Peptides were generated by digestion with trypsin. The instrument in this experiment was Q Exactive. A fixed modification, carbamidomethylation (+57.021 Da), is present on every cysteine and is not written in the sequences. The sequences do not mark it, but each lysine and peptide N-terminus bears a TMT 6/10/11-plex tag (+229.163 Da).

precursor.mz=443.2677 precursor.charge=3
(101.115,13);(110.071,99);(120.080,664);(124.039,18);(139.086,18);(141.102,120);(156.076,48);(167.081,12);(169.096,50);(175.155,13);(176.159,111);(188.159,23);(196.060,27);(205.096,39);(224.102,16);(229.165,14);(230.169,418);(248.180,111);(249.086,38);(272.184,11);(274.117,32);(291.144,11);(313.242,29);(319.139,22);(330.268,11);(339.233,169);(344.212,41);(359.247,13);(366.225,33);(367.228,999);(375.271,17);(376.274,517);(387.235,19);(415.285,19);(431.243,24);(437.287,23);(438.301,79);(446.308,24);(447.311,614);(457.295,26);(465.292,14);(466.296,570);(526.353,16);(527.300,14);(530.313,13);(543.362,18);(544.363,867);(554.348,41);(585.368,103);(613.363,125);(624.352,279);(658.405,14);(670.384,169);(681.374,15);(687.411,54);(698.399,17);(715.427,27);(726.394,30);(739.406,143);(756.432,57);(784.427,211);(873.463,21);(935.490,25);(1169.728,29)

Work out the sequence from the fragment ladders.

The precursor appears at m/z 443.2677 with charge 3+; its neutral mass is 1326.781 Da.

y-ion series, C-terminus onward, starting at 19.018 (water plus a proton):
y1 376.274: +357.256 = K(+229.16)
y2 447.311: +71.037 = A
y3 544.363: +97.052 = P
y4 658.405: +114.042 = N
y5 715.427: +57.022 = G
Final y -> MH+: 612.36 = unidentified residues

The b series goes from the N-terminus, and its starting value is a proton (1.007):
b1 367.228: +366.221 = H with the terminal +229.16
b2 466.296: +99.068 = V
b3 613.363: +147.067 = F
b4 670.384: +57.021 = G
b5 784.427: +114.043 = N
Gap from the last b ion to MH+ - H2O: 525.35 = unidentified residues

Answer: the peptide is HVFGNPAK, with calculated mass 1326.781 Da.

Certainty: 99%
Annotated peaks:
| m/z | ion |
|---|---|
| 376.274 | y1 |
| 447.311 | y2 |
| 544.363 | y3 |
| 658.405 | y4 |
| 715.427 | y5 |
| 367.228 | b1 |
| 466.296 | b2 |
| 613.363 | b3 |
| 670.384 | b4 |
| 784.427 | b5 |
| 359.247 | y1-NH3 |
| 526.353 | y3-H2O |
| 698.399 | y5-NH3 |
| 935.490 | b7-NH3 |
| 339.233 | a1 |
| 438.301 | a2 |
| 585.368 | a3 |
| 756.432 | a5 |
| 141.102 | internal-PA-CO |
| 169.096 | internal-PA |
| 205.096 | internal-FG |
| 319.139 | internal-FGN |
| 110.071 | imm H |
| 120.080 | imm F |
| 230.169 | intact tag |